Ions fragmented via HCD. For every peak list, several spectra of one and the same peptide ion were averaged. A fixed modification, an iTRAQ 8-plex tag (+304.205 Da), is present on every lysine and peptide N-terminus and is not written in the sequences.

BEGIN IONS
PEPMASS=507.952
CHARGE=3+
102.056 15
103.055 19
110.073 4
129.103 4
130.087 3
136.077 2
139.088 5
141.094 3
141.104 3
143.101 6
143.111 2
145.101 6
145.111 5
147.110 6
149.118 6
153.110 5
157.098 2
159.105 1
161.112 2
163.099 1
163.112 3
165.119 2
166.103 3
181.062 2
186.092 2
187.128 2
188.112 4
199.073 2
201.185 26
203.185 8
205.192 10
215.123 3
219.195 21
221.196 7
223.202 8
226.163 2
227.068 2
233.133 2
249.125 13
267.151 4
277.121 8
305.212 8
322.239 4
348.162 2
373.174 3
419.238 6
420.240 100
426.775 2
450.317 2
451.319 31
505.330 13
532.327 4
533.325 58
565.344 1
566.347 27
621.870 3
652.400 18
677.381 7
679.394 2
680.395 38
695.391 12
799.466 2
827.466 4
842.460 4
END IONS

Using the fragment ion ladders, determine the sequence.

A precursor at m/z 507.952 with charge 3+ means a neutral mass of 1520.834 Da.

y-ion ladder, read starting at the C-terminus, from H2O plus a proton (19.018):
y1 451.319: +432.301 = K(+304.21)
y2 566.347: +115.028 = D
y3 695.391: +129.044 = E
y4 842.460: +147.069 = F
Intact peptide (MH+) less the final y ion: 679.38 = unidentified residues

Here is the b series, read from the N-terminus and starting from a proton (1.007):
b1 420.240: +419.233 = D with the terminal +304.21
b2 533.325: +113.085 = L/I
b3 680.395: +147.070 = F
b4 827.466: +147.071 = F
Between the last b ion and the whole peptide (MH+ - H2O): 676.36 = unidentified residues

The spectrum is assigned to DLFFEDK, calculated mass 1520.834 Da. The ladders do not distinguish L from I.

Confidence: 99%
Peaks accounted for: b1 420.240 | b2 533.325 | b3 680.395 | y1 451.319 | y2 566.347 | a3 652.400 | Imm-E 102.056 | a2 505.330 | internal FE-CO 249.125 | y3 695.391 | tag ion 305.212 | internal FE 277.121 | y3-H2O 677.381 | y4 842.460 | b4 827.466 | a4 799.466 | y1(2+) 226.163